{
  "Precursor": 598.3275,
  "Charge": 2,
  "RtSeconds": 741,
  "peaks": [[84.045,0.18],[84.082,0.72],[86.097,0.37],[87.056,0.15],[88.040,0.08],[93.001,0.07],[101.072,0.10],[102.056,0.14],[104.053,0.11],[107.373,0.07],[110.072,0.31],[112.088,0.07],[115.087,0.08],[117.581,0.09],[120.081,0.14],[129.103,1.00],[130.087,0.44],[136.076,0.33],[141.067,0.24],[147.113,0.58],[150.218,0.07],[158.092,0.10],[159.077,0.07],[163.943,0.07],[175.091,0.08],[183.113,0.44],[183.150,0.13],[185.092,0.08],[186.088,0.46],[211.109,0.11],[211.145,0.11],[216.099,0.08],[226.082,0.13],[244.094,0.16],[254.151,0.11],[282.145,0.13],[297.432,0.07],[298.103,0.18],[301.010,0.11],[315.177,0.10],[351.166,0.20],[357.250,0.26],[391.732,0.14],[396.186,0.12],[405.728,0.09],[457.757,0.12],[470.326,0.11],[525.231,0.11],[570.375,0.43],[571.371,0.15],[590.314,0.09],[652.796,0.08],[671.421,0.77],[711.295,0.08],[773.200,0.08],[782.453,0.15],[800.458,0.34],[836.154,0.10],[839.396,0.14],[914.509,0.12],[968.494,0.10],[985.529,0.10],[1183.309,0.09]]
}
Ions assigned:
84.05 → a1
84.08 → imm(K-NH3)
86.10 → imm(L/I)
87.06 → imm(N)
101.07 → imm(Q)
102.06 → imm(E)
112.09 → imm(R-NH3)
129.10 → y1-H2O
130.09 → y1-NH3
141.07 → internal TG-H2O
147.11 → y1
158.09 → internal AN-CO
159.08 → internal TG
183.11 → a2
183.15 → internal PL-CO
186.09 → internal AN
211.11 → b2
211.15 → internal PL
216.10 → internal NE-CO
226.08 → internal NE-H2O
244.09 → internal NE
254.15 → a3
282.15 → b3
315.18 → internal TGR
357.25 → y3
391.73 → y7-H2O^2+
396.19 → b4
457.76 → y8^2+
525.23 → b5
570.38 → y5
671.42 → y6
782.45 → y7-H2O
800.46 → y7
839.40 → b8
914.51 → y8
Sequence: [Gln->pyro-Glu]-QVANETGRPLK [confident]
Formula: C51H86N16O17 | Monoisotopic mass: 1194.6357 Da | Precursor error: +4.0 ppm | Cleavages seen: 7 of 10 | Measured neutral mass: 1194.640 Da

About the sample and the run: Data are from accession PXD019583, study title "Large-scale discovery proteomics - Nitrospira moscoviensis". The sample material stems from Nitrospira moscoviensis. Sample details: strain: M-1; genome: NZ_CP011801.1; material: cells; medium: NOB mineral salts medium with nitrite; setting: membrane bioreactor, steady state; extract: membrane protein fraction (DDM solubilised). Digestion enzyme: trypsin. Tandem mass spectra were obtained on Q Exactive.